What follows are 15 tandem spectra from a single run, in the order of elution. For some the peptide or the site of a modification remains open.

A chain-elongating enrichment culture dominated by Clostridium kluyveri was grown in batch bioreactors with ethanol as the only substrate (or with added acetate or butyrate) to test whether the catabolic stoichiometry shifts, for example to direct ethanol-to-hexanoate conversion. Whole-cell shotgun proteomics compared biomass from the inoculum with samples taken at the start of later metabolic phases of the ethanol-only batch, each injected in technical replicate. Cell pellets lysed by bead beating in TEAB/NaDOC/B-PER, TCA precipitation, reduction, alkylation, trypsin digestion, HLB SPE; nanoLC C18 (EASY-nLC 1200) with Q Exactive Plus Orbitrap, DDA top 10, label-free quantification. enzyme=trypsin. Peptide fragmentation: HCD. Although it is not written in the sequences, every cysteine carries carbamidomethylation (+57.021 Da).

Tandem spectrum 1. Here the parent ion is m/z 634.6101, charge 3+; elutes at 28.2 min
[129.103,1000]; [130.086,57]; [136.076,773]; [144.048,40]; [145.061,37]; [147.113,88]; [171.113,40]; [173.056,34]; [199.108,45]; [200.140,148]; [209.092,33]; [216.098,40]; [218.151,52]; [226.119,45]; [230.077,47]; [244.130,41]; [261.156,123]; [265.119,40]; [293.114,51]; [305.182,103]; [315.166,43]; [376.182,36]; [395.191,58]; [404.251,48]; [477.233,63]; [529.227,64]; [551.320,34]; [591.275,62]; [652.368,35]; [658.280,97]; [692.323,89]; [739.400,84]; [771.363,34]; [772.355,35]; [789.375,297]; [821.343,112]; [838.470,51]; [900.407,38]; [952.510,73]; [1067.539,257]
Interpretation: DGN(+0.98)GKNAYYEPTNTDNK
Chance of being right: 75%
Alternatives: DGNGKN(+0.98)AYYEPTNTDNK, 15%
Peak identities (top candidate): 147.113 is y1, 261.156 is y2, 376.182 is y3, 477.233 is y4, 591.275 is y5, 692.323 is y6, 789.375 is y7, 395.191 is y7^2, 173.056 is b2, 658.280 is b7, 821.343 is b8, 129.103 is y1-H2O, 130.086 is y1-NH3, 244.130 is y2-NH3, 771.363 is y7-H2O, 772.355 is y7-NH3, 900.407 is y8-H2O, 145.061 is a2, 171.113 is int PT-CO, 199.108 is int PT, 216.098 is int TN, 230.077 is int DN, 265.119 is int YE-CO, 293.114 is int YE, 529.227 is int PTNTD, 136.076 is immonium Y

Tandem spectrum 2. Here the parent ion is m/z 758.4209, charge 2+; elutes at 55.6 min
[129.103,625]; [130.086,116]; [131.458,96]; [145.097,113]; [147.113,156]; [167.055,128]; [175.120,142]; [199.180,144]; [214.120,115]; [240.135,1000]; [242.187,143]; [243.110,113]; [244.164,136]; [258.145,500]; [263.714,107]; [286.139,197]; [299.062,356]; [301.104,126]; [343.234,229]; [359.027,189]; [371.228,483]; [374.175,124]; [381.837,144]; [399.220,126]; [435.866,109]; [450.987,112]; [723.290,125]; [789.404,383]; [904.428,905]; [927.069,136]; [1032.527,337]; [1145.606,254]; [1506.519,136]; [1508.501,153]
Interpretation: GSIILKN(+0.98)GVICANR
Chance of being right: 90%
Modified residues: deamidation on N7
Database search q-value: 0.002
Peak identities: 175.120 is y1, 789.404 is y7, 904.428 is y8, 1032.527 is y9, 1145.606 is y10, 258.145 is b3, 371.228 is b4, 240.135 is b3-H2O, 343.234 is a4, 242.187 is int LK

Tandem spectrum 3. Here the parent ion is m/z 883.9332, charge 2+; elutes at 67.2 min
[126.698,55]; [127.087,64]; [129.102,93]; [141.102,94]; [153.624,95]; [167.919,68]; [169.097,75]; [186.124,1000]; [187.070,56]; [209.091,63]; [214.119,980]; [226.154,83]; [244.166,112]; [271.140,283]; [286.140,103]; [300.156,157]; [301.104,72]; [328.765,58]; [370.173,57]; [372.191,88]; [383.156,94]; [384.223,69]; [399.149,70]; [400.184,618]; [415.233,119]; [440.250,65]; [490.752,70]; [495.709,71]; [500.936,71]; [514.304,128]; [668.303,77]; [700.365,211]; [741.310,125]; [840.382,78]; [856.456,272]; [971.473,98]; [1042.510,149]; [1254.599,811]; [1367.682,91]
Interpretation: NVGEIPDAN(+0.98)GVGEVGNPK
Chance of being right: 99%
Modified residues: deamidation on N9
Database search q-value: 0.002
Peak identities: 244.166 is y2, 415.233 is y4, 514.304 is y5, 700.365 is y7, 856.456 is y9, 971.473 is y10, 1042.510 is y11, 1254.599 is y13, 1367.682 is y14, 214.119 is b2, 271.140 is b3, 400.184 is b4, 129.102 is y1-H2O, 226.154 is y2-H2O, 383.156 is b4-NH3, 186.124 is a2, 372.191 is a4, 187.070 is int GE, 286.140 is int VGE, 300.156 is int GEI, 399.149 is int PDAN(+0.98)

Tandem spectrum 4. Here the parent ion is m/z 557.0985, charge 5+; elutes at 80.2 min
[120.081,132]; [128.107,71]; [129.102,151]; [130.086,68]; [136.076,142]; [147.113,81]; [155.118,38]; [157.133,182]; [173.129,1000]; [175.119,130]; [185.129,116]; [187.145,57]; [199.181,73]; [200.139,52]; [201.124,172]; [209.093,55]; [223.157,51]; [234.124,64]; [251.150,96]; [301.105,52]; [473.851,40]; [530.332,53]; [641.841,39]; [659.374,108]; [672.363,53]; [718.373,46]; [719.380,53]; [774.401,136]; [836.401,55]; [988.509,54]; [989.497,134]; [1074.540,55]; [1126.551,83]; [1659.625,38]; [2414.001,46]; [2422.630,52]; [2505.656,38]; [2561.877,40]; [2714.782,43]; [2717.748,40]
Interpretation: SLALLHNQGSGHTLIIHSQN(+0.98)EEIIR
Chance of being right: 90%
Modified residues: deamidation on N20
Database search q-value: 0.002
Peak identities: 175.119 is y1, 530.332 is y4, 659.374 is y5, 774.401 is y6, 989.497 is y8, 1126.551 is y9, 201.124 is b2, 173.129 is a2, 157.133 is int LA-CO, 185.129 is int LA, 223.157 is int LH-CO, 251.150 is int LH

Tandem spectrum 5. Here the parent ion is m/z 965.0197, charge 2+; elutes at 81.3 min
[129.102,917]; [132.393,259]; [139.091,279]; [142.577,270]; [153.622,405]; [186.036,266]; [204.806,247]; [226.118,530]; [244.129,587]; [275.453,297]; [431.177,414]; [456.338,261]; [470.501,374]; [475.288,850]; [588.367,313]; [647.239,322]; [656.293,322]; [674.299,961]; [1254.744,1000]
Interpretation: SDLDKDPNTIQLITQVK selected as M+1
Chance of being right: 90%
Modified residues: none
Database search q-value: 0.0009
Peak identities: 475.288 is y4, 588.367 is y5, 1254.744 is y11, 431.177 is b4, 674.299 is b6, 129.102 is y1-H2O, 656.293 is b6-H2O, 244.129 is int DK

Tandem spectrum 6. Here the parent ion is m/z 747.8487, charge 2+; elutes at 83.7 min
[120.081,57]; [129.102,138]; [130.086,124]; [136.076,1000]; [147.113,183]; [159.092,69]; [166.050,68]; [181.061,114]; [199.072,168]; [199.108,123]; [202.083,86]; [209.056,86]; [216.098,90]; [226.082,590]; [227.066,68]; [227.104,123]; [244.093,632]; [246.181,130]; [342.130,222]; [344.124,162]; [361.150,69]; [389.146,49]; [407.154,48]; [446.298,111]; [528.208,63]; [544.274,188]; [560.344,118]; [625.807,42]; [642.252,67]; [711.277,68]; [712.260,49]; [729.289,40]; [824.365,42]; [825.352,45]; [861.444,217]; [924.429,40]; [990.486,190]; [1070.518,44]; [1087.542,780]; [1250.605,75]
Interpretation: ENYPEDWNSIVK selected as M+1
Chance of being right: 99%
Modified residues: none
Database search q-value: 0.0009
Peak identities: 147.113 is y1, 246.181 is y2, 446.298 is y4, 560.344 is y5, 861.444 is y7, 990.486 is y8, 1087.542 is y9, 544.274 is y9^2, 1250.605 is y10, 625.807 is y10^2, 244.093 is b2, 407.154 is b3, 129.102 is y1-H2O, 130.086 is y1-NH3, 1070.518 is y9-NH3, 226.082 is b2-H2O, 227.066 is b2-NH3, 389.146 is b3-H2O, 216.098 is a2, 199.108 is int PE-CO, 202.083 is int NS, 227.104 is int PE, 342.130 is int PED, 528.208 is int PEDW, 642.252 is int PEDWN, 729.289 is int PEDWNS, 136.076 is immonium Y, 159.092 is immonium W

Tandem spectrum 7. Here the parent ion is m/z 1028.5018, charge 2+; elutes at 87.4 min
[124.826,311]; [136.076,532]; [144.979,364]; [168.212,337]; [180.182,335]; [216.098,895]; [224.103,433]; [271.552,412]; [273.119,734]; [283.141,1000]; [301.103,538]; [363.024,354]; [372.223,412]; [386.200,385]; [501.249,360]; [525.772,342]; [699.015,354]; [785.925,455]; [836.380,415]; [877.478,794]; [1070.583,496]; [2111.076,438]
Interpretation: NTGLYVQGTEDPEVEYIK selected as M+1
Chance of being right: 60%
Peak identities: 877.478 is y7, 216.098 is b2, 273.119 is b3, 386.200 is b4, 136.076 is immonium Y

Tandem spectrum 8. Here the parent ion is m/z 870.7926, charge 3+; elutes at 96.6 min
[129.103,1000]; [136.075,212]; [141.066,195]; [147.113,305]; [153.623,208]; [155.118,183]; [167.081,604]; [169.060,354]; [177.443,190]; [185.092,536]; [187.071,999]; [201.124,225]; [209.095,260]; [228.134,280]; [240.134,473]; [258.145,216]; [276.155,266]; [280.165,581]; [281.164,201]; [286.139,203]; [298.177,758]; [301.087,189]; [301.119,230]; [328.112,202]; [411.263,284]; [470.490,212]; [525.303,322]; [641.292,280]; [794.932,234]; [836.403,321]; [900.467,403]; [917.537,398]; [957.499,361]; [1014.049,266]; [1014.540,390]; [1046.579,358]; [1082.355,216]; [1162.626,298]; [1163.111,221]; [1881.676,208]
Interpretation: EGVPSIINPDDKNALEESIALKEK selected as M+1
Chance of being right: 90%
Modified residues: none
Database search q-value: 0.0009
Peak identities: 147.113 is y1, 276.155 is y2, 917.537 is y8, 1046.579 is y9, 900.467 is y16^2, 957.499 is y17^2, 1014.049 is y18^2, 1162.626 is y21^2, 187.071 is b2, 286.139 is b3, 129.103 is y1-H2O, 169.060 is b2-H2O, 258.145 is a3, 280.165 is int PSI-H2O, 298.177 is int PSI, 411.263 is int PSII, 525.303 is int PSIIN, 641.292 is int PDDKNA

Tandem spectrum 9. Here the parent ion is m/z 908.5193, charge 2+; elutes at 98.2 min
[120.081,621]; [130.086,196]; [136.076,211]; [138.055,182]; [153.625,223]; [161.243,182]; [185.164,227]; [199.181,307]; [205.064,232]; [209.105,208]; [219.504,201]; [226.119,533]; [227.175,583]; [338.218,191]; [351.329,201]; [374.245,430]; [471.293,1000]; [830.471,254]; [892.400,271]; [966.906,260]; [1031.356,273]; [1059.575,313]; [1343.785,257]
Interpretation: IIFVAGGVGTAPVYPQVK
Chance of being right: 80%
Peak identities: 471.293 is y4, 830.471 is y7, 1059.575 is y10, 227.175 is b2, 374.245 is b3, 130.086 is y1-NH3, 199.181 is a2, 226.119 is int PQ, 120.081 is immonium F, 136.076 is immonium Y

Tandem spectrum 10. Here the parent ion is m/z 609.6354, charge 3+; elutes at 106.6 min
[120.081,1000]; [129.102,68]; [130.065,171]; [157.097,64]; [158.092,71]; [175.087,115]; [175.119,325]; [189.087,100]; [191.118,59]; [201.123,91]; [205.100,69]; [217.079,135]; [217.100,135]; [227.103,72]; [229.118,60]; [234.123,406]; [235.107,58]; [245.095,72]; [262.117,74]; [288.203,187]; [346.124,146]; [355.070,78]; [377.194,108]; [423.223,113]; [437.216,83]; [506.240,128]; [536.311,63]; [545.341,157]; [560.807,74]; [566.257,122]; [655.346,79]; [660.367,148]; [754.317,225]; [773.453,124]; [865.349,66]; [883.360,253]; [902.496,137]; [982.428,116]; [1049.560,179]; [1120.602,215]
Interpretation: NFSEEVAFEIDKEIR selected as M+1
Chance of being right: 99%
Modified residues: none
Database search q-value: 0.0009
Peak identities: 175.119 is y1, 288.203 is y2, 545.341 is y4, 660.367 is y5, 773.453 is y6, 902.496 is y7, 1049.560 is y8, 1120.602 is y9, 560.807 is y9^2, 262.117 is b2, 158.092 is y1-NH3, 245.095 is b2-NH3, 234.123 is a2, 201.123 is int EV-CO, 229.118 is int EV, 235.107 is int FS, 346.124 is int SEE, 120.081 is immonium F

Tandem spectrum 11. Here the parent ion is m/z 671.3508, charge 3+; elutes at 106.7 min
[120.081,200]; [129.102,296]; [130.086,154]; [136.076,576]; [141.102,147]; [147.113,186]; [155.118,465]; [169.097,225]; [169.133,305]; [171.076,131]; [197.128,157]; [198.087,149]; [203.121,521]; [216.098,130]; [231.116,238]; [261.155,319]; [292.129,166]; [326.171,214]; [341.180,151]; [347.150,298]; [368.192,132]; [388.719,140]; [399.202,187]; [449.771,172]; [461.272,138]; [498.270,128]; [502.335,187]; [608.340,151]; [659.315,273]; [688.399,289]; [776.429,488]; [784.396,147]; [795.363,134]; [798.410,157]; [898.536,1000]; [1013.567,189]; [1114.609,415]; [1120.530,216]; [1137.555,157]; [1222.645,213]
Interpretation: QSAVYAGLPVEVPAFTVNK with a sodium ion in place of a proton (+21.982 Da) (unlocalised)
Chance of being right: 40%
Peak identities: 147.113 is y1, 261.155 is y2, 461.272 is y4, 608.340 is y5, 776.429 is y7, 388.719 is y7^2, 1222.645 is y11, 216.098 is b2, 1137.555 is b11, 129.102 is y1-H2O, 130.086 is y1-NH3, 198.087 is b2-H2O, 368.192 is b4-H2O, 659.315 is b7-H2O, 1120.530 is b11-NH3, 292.129 is int YAG, 120.081 is immonium F, 136.076 is immonium Y

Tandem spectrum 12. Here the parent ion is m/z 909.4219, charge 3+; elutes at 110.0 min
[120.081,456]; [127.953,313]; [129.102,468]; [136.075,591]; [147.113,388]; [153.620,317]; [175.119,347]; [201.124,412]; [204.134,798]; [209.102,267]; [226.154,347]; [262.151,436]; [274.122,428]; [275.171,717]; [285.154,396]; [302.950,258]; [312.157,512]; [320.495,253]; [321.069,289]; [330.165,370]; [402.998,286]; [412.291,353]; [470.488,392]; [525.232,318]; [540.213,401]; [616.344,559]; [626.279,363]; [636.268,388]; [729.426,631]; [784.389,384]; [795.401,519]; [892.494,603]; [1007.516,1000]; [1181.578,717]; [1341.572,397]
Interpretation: EQNEGLIICCDEGSIDYLNNLAGK selected as M+1
Chance of being right: 90%
Modified residues: only the fixed ones
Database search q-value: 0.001
Peak identities: 147.113 is y1, 204.134 is y2, 275.171 is y3, 616.344 is y6, 729.426 is y7, 892.494 is y8, 1007.516 is y9, 784.389 is b7, 129.102 is y1-H2O, 540.213 is b5-H2O, 136.075 is immonium Y

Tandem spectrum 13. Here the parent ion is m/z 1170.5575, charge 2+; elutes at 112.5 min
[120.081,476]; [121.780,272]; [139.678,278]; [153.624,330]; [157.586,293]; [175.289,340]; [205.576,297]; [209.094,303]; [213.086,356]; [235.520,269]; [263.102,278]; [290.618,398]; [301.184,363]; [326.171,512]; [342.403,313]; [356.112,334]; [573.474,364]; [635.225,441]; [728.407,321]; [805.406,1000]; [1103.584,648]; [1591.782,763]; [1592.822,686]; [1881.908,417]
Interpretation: FDEENLPDIYNAISIESGNAK selected as M+1
Chance of being right: 85%
Modified residues: none
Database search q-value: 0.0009
Peak identities: 805.406 is y8, 1103.584 is y11, 1591.782 is y15, 263.102 is b2, 635.225 is b5, 326.171 is int LPD, 120.081 is immonium F

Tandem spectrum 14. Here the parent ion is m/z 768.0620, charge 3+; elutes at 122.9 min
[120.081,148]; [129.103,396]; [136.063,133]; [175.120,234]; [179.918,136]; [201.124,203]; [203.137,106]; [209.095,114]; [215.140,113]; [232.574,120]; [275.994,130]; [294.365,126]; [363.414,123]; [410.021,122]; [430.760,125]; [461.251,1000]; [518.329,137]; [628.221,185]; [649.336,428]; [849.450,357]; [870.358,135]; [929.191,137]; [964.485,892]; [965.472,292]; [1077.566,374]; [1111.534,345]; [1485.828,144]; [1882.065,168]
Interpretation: LKLPGNN(+0.98)EDELIDSLTEMIR selected as M+1
Chance of being right: 45%
Alternatives: LKLPGN(+0.98)NEDELIDSLTEMIR selected as M+1, 45%
Peak identities (top candidate): 175.120 is y1, 649.336 is y5, 849.450 is y7, 964.485 is y8, 1077.566 is y9, 1111.534 is b10, 965.472 is b9-NH3, 201.124 is int SL, 215.140 is int LT, 628.221 is int PGNN(+0.98)ED

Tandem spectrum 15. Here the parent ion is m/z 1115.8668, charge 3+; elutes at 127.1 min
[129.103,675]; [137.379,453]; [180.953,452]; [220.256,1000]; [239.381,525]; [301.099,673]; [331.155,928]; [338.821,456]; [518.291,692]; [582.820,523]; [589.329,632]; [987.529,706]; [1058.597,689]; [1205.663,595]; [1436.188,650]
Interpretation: EN(+0.98)GGLDFTNIYVAAGGSTQDQFADALVASAAAAK selected as M+1
Chance of being right: 45%
Alternatives: ENGGLDFTN(+0.98)IYVAAGGSTQDQFADALVASAAAAK selected as M+1, 10%
Peak identities (top candidate): 518.291 is y6, 589.329 is y7, 987.529 is y11, 1058.597 is y12, 1205.663 is y13, 129.103 is y1-H2O